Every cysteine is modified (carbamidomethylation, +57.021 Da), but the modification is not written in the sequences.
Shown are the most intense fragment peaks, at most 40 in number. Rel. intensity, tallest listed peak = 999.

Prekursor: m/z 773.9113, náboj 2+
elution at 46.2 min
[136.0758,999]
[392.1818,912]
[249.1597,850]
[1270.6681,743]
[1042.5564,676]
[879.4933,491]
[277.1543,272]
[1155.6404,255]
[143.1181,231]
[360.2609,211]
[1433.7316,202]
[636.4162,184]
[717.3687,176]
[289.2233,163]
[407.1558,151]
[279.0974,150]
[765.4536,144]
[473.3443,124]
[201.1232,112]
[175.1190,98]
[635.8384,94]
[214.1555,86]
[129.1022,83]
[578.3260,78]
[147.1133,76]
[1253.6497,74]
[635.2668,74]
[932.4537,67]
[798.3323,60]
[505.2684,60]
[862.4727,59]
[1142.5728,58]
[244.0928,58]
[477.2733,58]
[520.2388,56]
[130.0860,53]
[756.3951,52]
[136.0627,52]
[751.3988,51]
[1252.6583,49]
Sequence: IYDLYNEYIAK(+14.02)K [highly likely]
Mods: methylation on K11; Formula: C74H111N15O21; Calculated mass: 1545.8079 Da; Cleavages seen: 10 of 11; Observed mass: 1545.808 Da; Order not shown by the fragments: E7-Y8
Peak assignments:
[136.0758,999] [Y immonium]
[392.1818,912] [b3]
[249.1597,850] [a2]
[1270.6681,743] [y10]
[1042.5564,676] [y8]
[879.4933,491] [y7]
[277.1543,272] [b2]
[1155.6404,255] [y9]
[143.1181,231] [?]
[360.2609,211] [y3]
[1433.7316,202] [y11]
[636.4162,184] [?]
[717.3687,176] [y11++]
[289.2233,163] [y2]
[407.1558,151] [YNE internal]
[279.0974,150] [YD internal]
[765.4536,144] [y6]
[473.3443,124] [y4]
[201.1232,112] [?]
[175.1190,98] [?]
[635.8384,94] [y10++]
[214.1555,86] [AK(+14.02) internal]
[129.1022,83] [y1-H2O]
[578.3260,78] [y9++]
[147.1133,76] [y1]
[1253.6497,74] [y10-NH3]
[635.2668,74] [?]
[932.4537,67] [?]
[798.3323,60] [?]
[505.2684,60] [b4]
[862.4727,59] [y7-NH3]
[1142.5728,58] [?]
[244.0928,58] [NE internal]
[477.2733,58] [a4]
[520.2388,56] [LYNE internal]
[130.0860,53] [y1-NH3]
[756.3951,52] [?]
[136.0627,52] [?]
[751.3988,51] [?]
[1252.6583,49] [y10-H2O]

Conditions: Conditions of this sample: organism: Metallosphaera javensis; material: whole cells; treatment: none (host monoculture). Digestion was done with trypsin. Spectra from Orbitrap Exploris 480, fragmentation method HCD.